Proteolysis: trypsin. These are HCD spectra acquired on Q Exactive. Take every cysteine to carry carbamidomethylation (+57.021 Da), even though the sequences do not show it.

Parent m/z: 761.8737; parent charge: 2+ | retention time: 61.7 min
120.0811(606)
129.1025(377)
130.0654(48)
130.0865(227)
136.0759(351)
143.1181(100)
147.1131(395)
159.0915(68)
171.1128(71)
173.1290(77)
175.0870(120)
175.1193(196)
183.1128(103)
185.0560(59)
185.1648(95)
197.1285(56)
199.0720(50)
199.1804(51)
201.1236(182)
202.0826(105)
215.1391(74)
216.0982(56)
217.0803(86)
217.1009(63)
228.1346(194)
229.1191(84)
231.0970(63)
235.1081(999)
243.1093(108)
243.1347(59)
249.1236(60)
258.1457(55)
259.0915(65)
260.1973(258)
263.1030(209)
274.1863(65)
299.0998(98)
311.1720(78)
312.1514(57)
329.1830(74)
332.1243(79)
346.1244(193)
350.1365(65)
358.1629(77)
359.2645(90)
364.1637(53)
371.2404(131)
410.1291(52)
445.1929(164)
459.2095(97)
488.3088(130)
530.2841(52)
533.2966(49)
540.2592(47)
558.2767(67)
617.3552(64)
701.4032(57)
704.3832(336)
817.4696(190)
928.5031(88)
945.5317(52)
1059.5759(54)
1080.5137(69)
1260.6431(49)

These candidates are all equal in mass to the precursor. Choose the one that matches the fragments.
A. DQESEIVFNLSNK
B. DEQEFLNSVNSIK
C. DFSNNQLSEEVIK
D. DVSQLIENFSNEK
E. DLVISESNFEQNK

Option C. Matched b and y ions by option: 1 for A, 2 for B, 13 for C, 1 for D and 2 for E.

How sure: very strong, 99%
Peak annotations: a2 at 235.11 | imm. F at 120.08 | y1 at 147.11 | y1-H2O at 129.10 | y6 at 704.38 | y2 at 260.20 | y1-NH3 at 130.09 | b2 at 263.10 | int SEE at 346.12 | y7 at 817.47 | int LS at 201.12 | int SEEV at 445.19 | y4 at 488.31 | int NQ at 243.11 | int SN at 202.08 | int LS-H2O at 183.11 | int LSEE at 459.21 | y3 at 359.26 | y8-NH3 at 928.50 | int SE at 217.08 | int EV at 229.12 | b3-H2O at 332.12 | int QLS-H2O at 311.17 | int EEV at 358.16 | int LS-CO at 173.13 | int QLS at 329.18 | int EE at 259.09 | b3 at 350.14 | y5 at 617.36 | int EE-CO at 231.10 | y9 at 1059.58 | y9^2 at 530.28 | y8 at 945.53 | int SE-H2O at 199.07 | y11 at 1260.64